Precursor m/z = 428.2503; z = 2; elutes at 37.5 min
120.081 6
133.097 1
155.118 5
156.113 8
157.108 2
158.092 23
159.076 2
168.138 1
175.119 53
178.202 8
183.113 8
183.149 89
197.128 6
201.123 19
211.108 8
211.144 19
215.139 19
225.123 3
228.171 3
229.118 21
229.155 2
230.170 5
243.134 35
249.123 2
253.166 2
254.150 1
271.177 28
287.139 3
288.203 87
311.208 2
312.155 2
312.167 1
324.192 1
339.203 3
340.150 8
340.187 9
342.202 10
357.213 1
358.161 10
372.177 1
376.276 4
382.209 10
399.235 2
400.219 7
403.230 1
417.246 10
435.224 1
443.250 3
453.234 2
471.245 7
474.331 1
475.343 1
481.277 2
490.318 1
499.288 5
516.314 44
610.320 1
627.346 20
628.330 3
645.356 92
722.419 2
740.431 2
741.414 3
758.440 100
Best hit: [Acetyl]-SLIPVER, 0.80
Observed mass: 854.486 Da
Ions assigned: 175.12 is y1+ +R; 403.23 is y3+ +VE; 243.13 is b2+ +[Acetyl]-SL; 157.11 is y1-H2O+; 158.09 is y1-NH3+; 287.14 is y2-NH3+; 225.12 is b2-H2O+; 215.14 is a2+

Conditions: The origin of the sample is Mus musculus. For digestion, trypsin was used. The measurements used Orbitrap Fusion Lumos as the mass spectrometer and HCD for fragmentation.